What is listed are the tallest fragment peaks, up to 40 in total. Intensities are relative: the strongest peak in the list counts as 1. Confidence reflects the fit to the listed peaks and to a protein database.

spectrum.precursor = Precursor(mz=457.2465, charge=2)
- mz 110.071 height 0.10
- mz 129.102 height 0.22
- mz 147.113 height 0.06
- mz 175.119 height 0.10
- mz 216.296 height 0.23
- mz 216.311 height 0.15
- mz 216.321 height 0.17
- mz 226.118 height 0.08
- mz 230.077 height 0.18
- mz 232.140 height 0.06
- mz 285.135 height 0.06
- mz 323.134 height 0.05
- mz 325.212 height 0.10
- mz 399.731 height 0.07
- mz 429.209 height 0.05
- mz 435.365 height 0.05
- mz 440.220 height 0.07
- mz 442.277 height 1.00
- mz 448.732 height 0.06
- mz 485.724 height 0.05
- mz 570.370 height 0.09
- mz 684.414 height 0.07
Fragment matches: y1 at 175.119, y2 at 232.140, y4 at 442.277, y5 at 570.370, y6 at 684.414, y7^2 at 399.731, b2 at 230.077, b5^2 at 285.135, precursor-NH3^2 at 448.732
Best hit: DNNKPIGR
Assignment confidence: near certain
Also possible: nothing close
Mods: none
Formula: C37H64N14O13
Theoretical neutral mass: 912.4777 Da
Precursor mass error: +0.8 ppm
Share of listed intensity explained: 55%
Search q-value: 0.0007
Observed mass: 912.478 Da
Order not shown by the fragments: none

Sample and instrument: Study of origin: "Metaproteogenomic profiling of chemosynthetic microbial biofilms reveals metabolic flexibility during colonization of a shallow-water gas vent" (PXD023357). Experimental condition: organism: microbial mat metagenome (Epsilon- and Gammaproteobacteria); material: filamentous microbial biofilm; setting: shallow-water marine gas vent, about 3 m depth; extract: total protein, Laemmli buffer and urea, in-gel trypsin digest; method: label-free nanoLC-MS/MS, C18, Q Exactive HF, data-dependent acquisition. The proteins underwent trypsin digestion.